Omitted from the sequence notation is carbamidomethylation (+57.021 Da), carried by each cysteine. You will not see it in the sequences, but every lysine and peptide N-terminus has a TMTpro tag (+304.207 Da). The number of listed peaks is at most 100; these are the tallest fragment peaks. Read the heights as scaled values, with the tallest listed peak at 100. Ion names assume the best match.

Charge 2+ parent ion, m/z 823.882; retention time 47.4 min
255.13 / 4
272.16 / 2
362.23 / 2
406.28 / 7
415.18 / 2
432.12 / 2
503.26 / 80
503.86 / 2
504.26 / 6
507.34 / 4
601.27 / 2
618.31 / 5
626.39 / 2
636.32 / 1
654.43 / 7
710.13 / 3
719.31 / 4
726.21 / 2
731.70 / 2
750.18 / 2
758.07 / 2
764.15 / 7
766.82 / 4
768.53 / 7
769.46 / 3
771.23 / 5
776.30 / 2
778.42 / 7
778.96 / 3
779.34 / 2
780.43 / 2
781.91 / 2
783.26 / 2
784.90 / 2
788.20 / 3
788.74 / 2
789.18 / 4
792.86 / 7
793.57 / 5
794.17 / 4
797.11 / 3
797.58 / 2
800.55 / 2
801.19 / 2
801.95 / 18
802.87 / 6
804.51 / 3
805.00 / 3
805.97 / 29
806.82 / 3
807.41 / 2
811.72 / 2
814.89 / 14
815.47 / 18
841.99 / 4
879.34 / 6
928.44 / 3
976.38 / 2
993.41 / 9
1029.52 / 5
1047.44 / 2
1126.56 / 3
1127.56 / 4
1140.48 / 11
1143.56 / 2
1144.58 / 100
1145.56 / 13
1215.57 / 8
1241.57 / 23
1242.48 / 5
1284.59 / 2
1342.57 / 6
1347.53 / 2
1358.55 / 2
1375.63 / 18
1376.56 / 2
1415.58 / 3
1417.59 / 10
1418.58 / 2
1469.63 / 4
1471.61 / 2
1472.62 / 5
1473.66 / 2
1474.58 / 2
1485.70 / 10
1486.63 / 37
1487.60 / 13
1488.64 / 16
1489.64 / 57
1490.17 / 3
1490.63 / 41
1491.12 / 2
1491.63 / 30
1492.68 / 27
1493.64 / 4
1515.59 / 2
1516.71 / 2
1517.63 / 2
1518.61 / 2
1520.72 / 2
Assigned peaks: 255.13 y(2)-NH3; 272.16 y(2); 406.28 b(1); 432.12 y(3); 503.26 y(4); 507.34 b(2); 618.31 y(5); 626.39 a(3); 654.43 b(3); 719.31 y(6); 768.53 b(4); 769.46 b(4) 13C; 814.89 parent-H2O(2+); 879.34 y(7); 928.44 b(5); 993.41 y(8); 1029.52 b(6); 1126.56 b(7)-H2O; 1127.56 b(7)-NH3; 1140.48 y(9); 1144.58 b(7); 1145.56 b(7) 13C; 1215.57 b(8); 1241.57 y(10); 1242.48 y(10) 13C; 1375.63 b(9); 1376.56 b(9) 13C; 1472.62 b(10); 1473.66 b(10) 13C
Ranked matches:
1) TTFNCTDACPR (confidence 99%)
Molecular formula: C61[13C]7H108N18[15N]2O23S2
Explained intensity: 43%
Observed mass: 1645.749 Da

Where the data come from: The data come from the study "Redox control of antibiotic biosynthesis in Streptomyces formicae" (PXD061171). This sample is of Streptomyces formicae origin. Peptides were generated by digestion with trypsin. Fragment spectra were generated by CID and measured on Orbitrap Eclipse. Fragment tolerance: 0.5 m/z.